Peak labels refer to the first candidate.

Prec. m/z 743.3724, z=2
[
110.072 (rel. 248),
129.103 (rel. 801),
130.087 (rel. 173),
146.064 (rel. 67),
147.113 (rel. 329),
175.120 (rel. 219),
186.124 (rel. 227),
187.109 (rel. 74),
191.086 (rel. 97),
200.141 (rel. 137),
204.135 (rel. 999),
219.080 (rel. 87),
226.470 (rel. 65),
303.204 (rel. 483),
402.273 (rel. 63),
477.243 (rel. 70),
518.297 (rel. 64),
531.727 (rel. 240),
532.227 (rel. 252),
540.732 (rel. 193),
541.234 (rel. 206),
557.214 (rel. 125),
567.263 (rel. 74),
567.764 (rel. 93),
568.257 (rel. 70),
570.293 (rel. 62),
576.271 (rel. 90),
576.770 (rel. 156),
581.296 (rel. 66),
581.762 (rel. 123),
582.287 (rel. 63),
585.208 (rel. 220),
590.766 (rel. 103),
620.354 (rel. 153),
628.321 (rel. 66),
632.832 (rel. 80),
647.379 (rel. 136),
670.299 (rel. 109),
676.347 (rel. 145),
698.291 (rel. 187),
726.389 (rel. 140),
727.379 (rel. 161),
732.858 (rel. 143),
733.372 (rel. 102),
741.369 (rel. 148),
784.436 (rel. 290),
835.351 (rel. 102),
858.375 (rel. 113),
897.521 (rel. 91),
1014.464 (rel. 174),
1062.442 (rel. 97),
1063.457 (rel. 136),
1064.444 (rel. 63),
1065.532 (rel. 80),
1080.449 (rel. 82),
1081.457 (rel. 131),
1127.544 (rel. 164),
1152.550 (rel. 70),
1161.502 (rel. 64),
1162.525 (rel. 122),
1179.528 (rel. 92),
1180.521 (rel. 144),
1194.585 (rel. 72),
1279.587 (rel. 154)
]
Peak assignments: y1 = 175.120, y6 = 620.354, y10 = 1065.532, y11 = 1194.585
Ranked matches:
* KYEDQTTPPPGPR (90%)
Mods: none
Molecular formula: C65H100N18O22
Precursor mass error: +2.9 ppm
Bonds covered: 4 of 12
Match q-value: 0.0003
Precursor neutral mass: 1484.730 Da
Order taken from the database: K1-Y2, D4-T7, P8-P12

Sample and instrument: Digestion enzyme: trypsin. MS2 fragmentation method: HCD.